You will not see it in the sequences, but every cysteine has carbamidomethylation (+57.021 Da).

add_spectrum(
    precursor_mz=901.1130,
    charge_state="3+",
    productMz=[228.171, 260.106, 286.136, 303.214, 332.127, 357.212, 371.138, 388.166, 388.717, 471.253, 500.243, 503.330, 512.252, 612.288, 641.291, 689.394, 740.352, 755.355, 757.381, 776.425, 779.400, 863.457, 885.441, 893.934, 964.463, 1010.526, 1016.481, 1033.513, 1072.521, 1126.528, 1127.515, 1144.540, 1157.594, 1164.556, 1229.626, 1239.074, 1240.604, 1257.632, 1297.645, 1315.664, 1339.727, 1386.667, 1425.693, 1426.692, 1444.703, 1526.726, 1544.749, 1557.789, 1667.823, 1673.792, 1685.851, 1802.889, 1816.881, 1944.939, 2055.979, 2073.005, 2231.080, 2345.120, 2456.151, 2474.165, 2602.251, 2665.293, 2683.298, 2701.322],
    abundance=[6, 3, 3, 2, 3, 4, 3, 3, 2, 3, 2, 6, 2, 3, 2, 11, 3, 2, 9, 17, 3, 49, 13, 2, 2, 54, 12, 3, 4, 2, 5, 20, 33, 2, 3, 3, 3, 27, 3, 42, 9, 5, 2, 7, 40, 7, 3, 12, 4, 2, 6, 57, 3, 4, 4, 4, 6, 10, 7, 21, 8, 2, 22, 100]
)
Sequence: VKENSAQQMQIEGTFFSSGETVKR (99%)
Chemical formula: C115H185N33O40S
Matched intensity: 83%
Bonds covered: 19 of 23
Neutral mass: 2700.317 Da
Annotated peaks:
- 303.214: y2
- 503.330: y4
- 689.394: y6
- 776.425: y7
- 388.717: y7^2
- 863.457: y8
- 1010.526: y9
- 1157.594: y10
- 1315.664: y12
- 1444.703: y13
- 1557.789: y14
- 779.400: y14^2
- 1685.851: y15
- 1816.881: y16
- 1944.939: y17
- 2073.005: y18
- 1072.521: y19^2
- 2231.080: y20
- 2345.120: y21
- 2474.165: y22
- 2602.251: y23
- 228.171: b2
- 357.212: b3
- 471.253: b4
- 757.381: b7
- 885.441: b8
- 1016.481: b9
- 1144.540: b10
- 1257.632: b11
- 1386.667: b12
- 1544.749: b14
- 1297.645: y12-H2O
- 1426.692: y13-H2O
- 1667.823: y15-H2O
- 964.463: y17-NH3^2
- 2055.979: y18-NH3
- 1164.556: y21-NH3^2
- 2456.151: y22-H2O
- 740.352: b7-NH3
- 1126.528: b10-H2O
- 1127.515: b10-NH3
- 1240.604: b11-NH3
- 1526.726: b14-H2O
- 1673.792: b15-H2O
- 1229.626: a11
- 2701.322: prec
- 260.106: int(QM)
- 388.166: int(QQM)

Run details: Organism(s): Nematostella vectensis. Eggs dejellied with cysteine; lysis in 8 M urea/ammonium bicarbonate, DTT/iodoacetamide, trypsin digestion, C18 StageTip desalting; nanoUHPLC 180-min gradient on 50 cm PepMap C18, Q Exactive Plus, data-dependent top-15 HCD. Proteolytic enzyme: trypsin. The software merged each recognised isotope cluster into one peak at charge 1.